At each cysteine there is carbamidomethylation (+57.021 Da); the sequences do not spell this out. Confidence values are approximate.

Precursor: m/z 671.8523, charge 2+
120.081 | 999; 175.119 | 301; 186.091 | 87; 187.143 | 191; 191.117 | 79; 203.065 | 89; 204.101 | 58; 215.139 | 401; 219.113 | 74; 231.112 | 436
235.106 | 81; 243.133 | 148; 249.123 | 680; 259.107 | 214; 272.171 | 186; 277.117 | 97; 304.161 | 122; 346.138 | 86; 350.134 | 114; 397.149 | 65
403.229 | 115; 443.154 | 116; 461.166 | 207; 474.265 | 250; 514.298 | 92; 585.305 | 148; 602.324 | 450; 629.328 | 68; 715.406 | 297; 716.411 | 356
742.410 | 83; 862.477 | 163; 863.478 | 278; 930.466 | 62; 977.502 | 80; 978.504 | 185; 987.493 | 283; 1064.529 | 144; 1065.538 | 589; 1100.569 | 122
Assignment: EIIGGMLDLEPR 0.99
Formula: C58H99N15O19S | Calculated mass: 1341.6962 Da | Share of listed intensity explained: 20% | Bond coverage: 8 of 11 | Taxon: Mus musculus
Fragment annotation:
215.139 a2
175.119 y1
987.493 y9
272.171 y2
243.133 b2
1100.569 y10
514.298 y4
742.410 y6
629.328 y5
930.466 y8

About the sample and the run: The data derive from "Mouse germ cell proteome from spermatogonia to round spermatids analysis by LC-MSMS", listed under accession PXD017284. Material from Mus musculus was analysed. Proteomic profiling of mouse male germ cells isolated at nine sub-stages of spermatogenesis, from spermatogonia through meiosis to round spermatids. Each sample's peptides were split into five high-pH fractions and each fraction was analysed three times. Recorded for this sample: material: male germ cells; time: round spermatids; fraction: fraction 1. The protease used was trypsin. The fragmentation method was HCD, and the measurements were made on Q Exactive HF.